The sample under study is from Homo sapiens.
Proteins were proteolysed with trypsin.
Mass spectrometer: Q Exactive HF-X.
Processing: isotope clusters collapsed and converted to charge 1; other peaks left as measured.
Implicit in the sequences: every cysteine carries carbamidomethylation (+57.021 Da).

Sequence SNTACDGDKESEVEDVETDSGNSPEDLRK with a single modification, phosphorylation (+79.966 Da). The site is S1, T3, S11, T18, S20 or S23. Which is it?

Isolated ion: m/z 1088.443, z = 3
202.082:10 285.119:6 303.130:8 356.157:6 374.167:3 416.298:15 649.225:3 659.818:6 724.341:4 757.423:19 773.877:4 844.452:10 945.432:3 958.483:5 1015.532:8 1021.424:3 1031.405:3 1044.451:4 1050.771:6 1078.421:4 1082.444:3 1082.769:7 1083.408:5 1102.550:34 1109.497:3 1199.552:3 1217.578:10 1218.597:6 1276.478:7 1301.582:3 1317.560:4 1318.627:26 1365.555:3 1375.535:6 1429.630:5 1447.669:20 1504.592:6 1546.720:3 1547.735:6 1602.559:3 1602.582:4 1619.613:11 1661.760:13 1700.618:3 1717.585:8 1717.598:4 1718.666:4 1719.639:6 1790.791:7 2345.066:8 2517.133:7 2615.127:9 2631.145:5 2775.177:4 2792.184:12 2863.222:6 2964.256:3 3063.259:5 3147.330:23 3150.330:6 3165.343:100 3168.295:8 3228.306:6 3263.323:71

y12 at 1318.627, y13 at 1447.669 and y15 at 1661.760: consistent with S11, not with T18. For b3 at 303.130, b10 at 1078.421 and y23 at 2615.127, S11 gives a match and placement on T3 gives none. Placement on S11 fits y10 at 1102.550, y12 at 1318.627 and y13 at 1447.669; placement on S20 does not. Position of the modification: S11. Written out: SNTACDGDKES[Phospho]EVEDVETDSGNSPEDLRK.

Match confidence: confident, 99%
Marked peaks: 3263.323 (parent); 1102.550 (y10); 1318.627 (y12); 1447.669 (y13); 757.423 (y6); 416.298 (y3); 1661.760 (y15); 2792.184 (y25-H3PO4); 1619.613 (b15-H3PO4); 1217.578 (y11); 202.082 (b2); 844.452 (y7); 2615.127 (y23); 1717.585 (b15); 1015.532 (y9); 2345.066 (y21-H3PO4); 303.130 (b3); 1790.791 (y16); 1082.769 (parent-NH3^3); 1276.478 (b12-H3PO4); 2517.133 (y23-H3PO4); 659.818 (y12^2); 285.119 (b3-H2O); 1375.535 (b13-H3PO4); 356.157 (b4-H2O); 1504.592 (b14-H3PO4); 2863.222 (y26-H3PO4); 958.483 (y8); 1078.421 (b10); 773.877 (y14^2); 724.341 (y13^2); 1718.666 (b16-H3PO4); 649.225 (b6); 2964.256 (y27-H3PO4); 1082.444 (parent-H2O^3); 1365.555 (y24^2); 945.432 (y17^2); 374.167 (b4); 1021.424 (y27^3); 1199.552 (y11-H2O); 1301.582 (y12-NH3); 1546.720 (y14); 1602.559 (b14)